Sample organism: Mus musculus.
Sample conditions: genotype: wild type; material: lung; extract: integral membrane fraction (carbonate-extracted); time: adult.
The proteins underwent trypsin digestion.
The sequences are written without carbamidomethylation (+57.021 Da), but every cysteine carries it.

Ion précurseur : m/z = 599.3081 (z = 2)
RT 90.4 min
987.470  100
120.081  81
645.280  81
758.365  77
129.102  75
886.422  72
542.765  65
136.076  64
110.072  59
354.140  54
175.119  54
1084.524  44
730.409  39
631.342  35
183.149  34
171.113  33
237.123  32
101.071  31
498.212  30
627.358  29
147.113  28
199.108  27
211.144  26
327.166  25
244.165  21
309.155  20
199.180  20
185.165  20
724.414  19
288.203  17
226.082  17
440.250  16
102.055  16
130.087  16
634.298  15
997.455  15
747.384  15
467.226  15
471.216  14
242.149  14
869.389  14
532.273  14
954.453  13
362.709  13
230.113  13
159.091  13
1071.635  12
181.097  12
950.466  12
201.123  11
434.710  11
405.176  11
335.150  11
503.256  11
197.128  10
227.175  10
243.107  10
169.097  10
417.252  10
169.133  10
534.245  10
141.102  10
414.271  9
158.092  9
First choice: IPTQLFYCR - very strong
Modifications: only the fixed ones
Share of listed intensity explained: 55%
Backbone bonds with an ion: 8 of 8
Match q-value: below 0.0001
Protein's organism: Mus musculus
Precursor neutral mass: 1196.602 Da
Marked peaks: imm Q at 101.07, imm F at 120.08, imm Y at 136.08, y1-NH3 at 158.09, internal-PT-CO at 171.11, y1 at 175.12, internal-PT-H2O at 181.10, a2 at 183.15, internal-PT at 199.11, b2 at 211.14, internal-TQ at 230.11, internal-QL at 242.15, internal-PTQ-H2O at 309.16, internal-PTQ at 327.17, y2 at 335.15, b4 at 440.25, y3 at 498.21, y8++ at 542.77, y4 at 645.28, y5 at 758.37, y6-NH3 at 869.39, y6 at 886.42, y7 at 987.47, y8 at 1084.52